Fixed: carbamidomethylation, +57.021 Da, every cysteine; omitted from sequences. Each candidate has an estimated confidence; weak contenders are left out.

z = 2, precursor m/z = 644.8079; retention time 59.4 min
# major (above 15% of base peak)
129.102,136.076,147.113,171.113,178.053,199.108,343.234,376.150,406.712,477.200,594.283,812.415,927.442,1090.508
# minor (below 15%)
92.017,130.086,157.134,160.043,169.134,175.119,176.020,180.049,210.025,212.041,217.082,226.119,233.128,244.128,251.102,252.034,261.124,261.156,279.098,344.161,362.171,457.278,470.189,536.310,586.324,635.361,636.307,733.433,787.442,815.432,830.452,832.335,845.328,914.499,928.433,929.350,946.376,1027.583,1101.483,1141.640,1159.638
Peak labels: 147.113 y1, 343.234 y3, 457.278 y4, 586.324 y5, 812.415 y7, 406.712 y7²⁺, 927.442 y8, 1090.508 y9, 594.283 y10²⁺, 199.108 b2, 362.171 b3, 477.200 b4, 832.335 b7, 946.376 b8, 129.102 y1-H2O, 130.086 y1-NH3, 344.161 b3-H2O, 929.350 b8-NH3, 171.113 a2, 233.128 int(PY-CO), 251.102 int(YD-CO), 261.124 int(PY), 279.098 int(YD), 376.150 int(PYD), 470.189 int(PEEN), 136.076 Imm-Y
Top hit: TPYDPEENPVK
Estimated probability: 99%
Error: +2.3 ppm
Explained intensity: 76%
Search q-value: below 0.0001
From protein: Type VI secretion system contractile sheath large subunit (PA1658, Q9I367)
Species: Pseudomonas aeruginosa
Residues the ladder does not order: P5-E6, P9-V10

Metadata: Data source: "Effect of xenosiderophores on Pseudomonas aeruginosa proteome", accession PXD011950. The sample was obtained from Pseudomonas aeruginosa PAO1. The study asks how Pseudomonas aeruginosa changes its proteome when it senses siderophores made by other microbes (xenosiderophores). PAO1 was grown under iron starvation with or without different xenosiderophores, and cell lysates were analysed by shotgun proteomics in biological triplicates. The sample: strain: PAO1; material: cell lysate; medium: iron-starvation medium. The protein sample was treated with trypsin for digestion. The data come from Q Exactive.